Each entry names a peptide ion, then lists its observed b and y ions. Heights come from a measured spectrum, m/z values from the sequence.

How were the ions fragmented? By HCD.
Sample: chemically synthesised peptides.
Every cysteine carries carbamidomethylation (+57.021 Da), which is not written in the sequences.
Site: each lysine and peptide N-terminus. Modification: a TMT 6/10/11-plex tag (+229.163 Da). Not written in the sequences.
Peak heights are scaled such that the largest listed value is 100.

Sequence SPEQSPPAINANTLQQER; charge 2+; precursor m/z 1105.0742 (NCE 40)
175.119		41 <y1>
304.162		6 <y2>
317.202		100 <b1>
414.255		2 <b2>
432.220		11 <y3>
543.298		53 <b3>
671.356		58 <b4>
673.363		16 <y5>
726.384		10 <y13^2+>
758.388		45 <b5>
774.410		12 <y6>
855.441		5 <b6>
888.453		12 <y7>
959.490		16 <y8>
1023.531		14 <b8>
1073.533		26 <y9>
1136.615		5 <b9>
1186.617		13 <y10>
1250.658		4 <b10>
1257.655		11 <y11>
1321.695		2 <b11>
1354.707		33 <y12>
1435.738		13 <b12>
1451.760		60 <y13>
1538.792		17 <y14>
1649.870		6 <b14>
1666.851		7 <y15>

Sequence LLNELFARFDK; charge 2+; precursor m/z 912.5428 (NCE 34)
343.254		29 <b1>
376.276		100 <y1>
456.338		20 <b2>
491.303		7 <y2>
563.335		13 <y7^2+>
570.381		8 <b3>
593.861		8 <b8^2+>
638.371		6 <y3>
699.424		16 <b4>
724.909		84 <b10^2+>
741.419		5 <y10^2+>
794.472		4 <y4>
812.508		9 <b5>
865.509		7 <y5>
959.576		6 <b6>
1012.578		7 <y6>
1125.662		10 <y7>
1186.715		6 <b8>
1254.704		3 <y8>
1368.747		8 <y9>
1448.810		30 <b10>
1481.831		8 <y10>

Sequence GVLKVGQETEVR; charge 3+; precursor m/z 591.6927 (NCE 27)
175.119		20 <y1>
274.187		100 <y2>
287.192		2 <b1>
386.260		3 <b2>
428.805		7 <b4^2+>
478.339		13 <b5^2+>
499.344		1 <b3>
504.278		10 <y4>
506.850		5 <b6^2+>
570.879		8 <b7^2+>
635.400		27 <b8^2+>
637.867		2 <y9^2+>
685.924		7 <b9^2+>
694.409		4 <y10^2+>
743.943		1 <y11^2+>
750.445		93 <b10^2+>
799.980		15 <b11^2+>
818.400		3 <y7>
917.469		2 <y8>

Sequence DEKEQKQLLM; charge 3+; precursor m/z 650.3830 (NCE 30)
150.058		17 <y1>
263.142		17 <y2>
345.197		100 <b1>
416.252		17 <b3^2+>
474.240		33 <b2>
480.774		72 <b4^2+>
544.803		44 <b5^2+>
723.432		28 <b6^2+>
738.455		28 <y8^2+>
787.461		33 <b7^2+>
802.976		72 <y9^2+>
844.003		22 <b8^2+>
989.602		22 <y6>
1088.599		6 <b5>
1118.644		6 <y7>

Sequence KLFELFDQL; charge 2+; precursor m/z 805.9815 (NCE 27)
260.160		4 <y2>
375.187		3 <y3>
488.815		10 <b4^2+>
522.256		2 <y4>
545.357		16 <b5^2+>
587.428		3 <b1>
618.891		21 <b6^2+>
635.340		1 <y5>
676.405		100 <b7^2+>
700.512		2 <b2>
740.434		67 <b8^2+>
847.581		2 <b3>
976.623		4 <b4>
1089.707		5 <b5>
1236.776		4 <b6>
1351.803		4 <b7>

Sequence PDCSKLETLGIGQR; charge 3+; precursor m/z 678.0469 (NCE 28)
175.119		46 <y1>
360.199		11 <y3>
442.250		62 <b2>
523.789		20 <b5^2+>
530.305		12 <y5>
580.331		21 <b6^2+>
643.389		12 <y6>
644.852		59 <b7^2+>
689.313		5 <b4>
695.376		32 <b8^2+>
715.930		9 <y11^2+>
744.436		29 <y7>
751.918		34 <b9^2+>
780.429		46 <b10^2+>
795.945		100 <y12^2+>
836.971		32 <b11^2+>
853.459		11 <y13^2+>
865.482		14 <b12^2+>
873.479		7 <y8>
929.511		43 <b13^2+>
986.563		7 <y9>

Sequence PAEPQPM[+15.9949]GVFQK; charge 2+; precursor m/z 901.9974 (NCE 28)
376.276		16 <y1>
398.260		19 <b2>
504.334		11 <y2>
526.294		10 <y7^2+>
527.303		100 <b3>
624.355		4 <b4>
638.850		5 <y9^2+>
651.403		16 <y3>
750.471		3 <y4>
752.414		28 <b5>
807.493		9 <y5>
849.467		2 <b6>
996.502		2 <b7>
1051.581		12 <y7>
1152.592		3 <b9>
1276.692		17 <y9>
1299.661		1 <b10>
1405.735		1 <y10>
1427.719		2 <b11>

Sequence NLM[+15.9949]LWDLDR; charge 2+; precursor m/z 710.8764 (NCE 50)
175.119		100 <y1>
290.146		7 <y2>
344.213		65 <b1>
403.230		41 <y3>
457.297		35 <b2>
518.257		3 <y4>
604.333		4 <b3>
704.336		2 <y5>
817.420		3 <y6>

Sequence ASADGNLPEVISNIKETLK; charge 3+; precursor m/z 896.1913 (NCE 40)
301.207		24 <b1>
376.276		48 <y1>
388.239		21 <b2>
459.276		21 <b3>
489.360		17 <y2>
538.858		10 <y5^2+>
574.303		82 <b4>
590.407		25 <y3>
595.400		10 <y6^2+>
631.325		16 <b5>
652.421		9 <y7^2+>
695.937		19 <y8^2+>
719.450		27 <y4>
745.368		100 <b6>
752.479		10 <y9^2+>
802.013		9 <y10^2+>
858.452		79 <b7>
915.061		28 <y12^2+>
971.603		2 <y13^2+>
984.562		5 <b15^2+>
1057.135		10 <y15^2+>
1076.708		21 <y5>
1084.547		31 <b9>
1183.616		18 <b10>
1189.792		6 <y6>
1296.700		9 <b11>
1303.835		6 <y7>
1390.867		23 <y8>
1497.775		4 <b13>
1503.951		8 <y9>
1829.115		5 <y12>

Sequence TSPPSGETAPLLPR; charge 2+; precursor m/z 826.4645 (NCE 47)
175.119		64 <y1>
272.172		70 <y2>
331.218		100 <b1>
385.256		12 <y3>
418.250		78 <b2>
498.340		2 <y4>
595.393		24 <y5>
666.430		11 <y6>
699.387		17 <b5>
756.409		13 <b6>
767.477		13 <y7>
885.452		14 <b7>
896.520		1 <y8>
953.541		4 <y9>
986.499		6 <b8>
1040.573		6 <y10>
1057.536		5 <b9>
1137.626		5 <y11>
1234.679		4 <y12>

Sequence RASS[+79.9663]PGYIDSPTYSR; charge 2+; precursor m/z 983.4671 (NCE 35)
175.119		18 <y1>
262.151		4 <y2>
386.271		17 <b1>
425.214		4 <y3>
457.308		5 <b2>
544.340		5 <b3>
623.315		13 <y5>
628.797		2 <b9^2+>
710.347		100 <y6>
711.339		24 <b4>
825.374		4 <y7>
865.413		2 <b6>
938.458		4 <y8>
1101.521		2 <y9>
1255.595		42 <y11>
1256.587		27 <b9>

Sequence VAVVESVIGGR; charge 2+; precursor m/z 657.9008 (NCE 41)
175.119		53 <y1>
232.140		11 <y2>
289.162		23 <y3>
329.239		91 <b1>
400.276		94 <b2>
402.246		21 <y4>
458.267		3 <y9^2+>
499.344		100 <b3>
501.314		11 <y5>
588.346		72 <y6>
598.413		58 <b4>
717.389		22 <y7>
727.455		61 <b5>
814.487		75 <b6>
816.457		41 <y8>
913.556		16 <b7>
915.526		32 <y9>
986.563		92 <y10>
1026.640		4 <b8>
1083.661		2 <b9>

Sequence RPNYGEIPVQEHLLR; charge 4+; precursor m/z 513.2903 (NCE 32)
175.119		8 <y1>
269.677		10 <y4^2+>
288.203		6 <y2>
334.198		2 <y5^2+>
380.719		1 <b4^2+>
398.227		2 <y6^2+>
401.287		10 <y3>
473.751		42 <b6^2+>
496.288		7 <y8^2+>
530.293		100 <b7^2+>
538.346		18 <y4>
550.625		6 <b12^3+>
552.830		1 <y9^2+>
578.819		13 <b8^2+>
588.319		2 <b13^3+>
626.014		1 <b14^3+>
628.353		31 <b9^2+>
667.389		18 <y5>
692.383		10 <b10^2+>
756.904		13 <b11^2+>
795.447		22 <y6>
894.516		3 <y7>
946.494		4 <b6>
991.568		3 <y8>
1059.578		2 <b7>

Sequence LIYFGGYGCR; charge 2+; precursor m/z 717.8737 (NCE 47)
175.119		52 <y1>
335.142		9 <y6^2+>
343.254		100 <b1>
392.171		7 <y3>
456.338		43 <b2>
555.234		6 <y4>
612.256		4 <y5>
619.402		24 <b3>
669.277		4 <y6>
816.346		6 <y7>
823.492		6 <b5>
880.513		6 <b6>
979.409		9 <y8>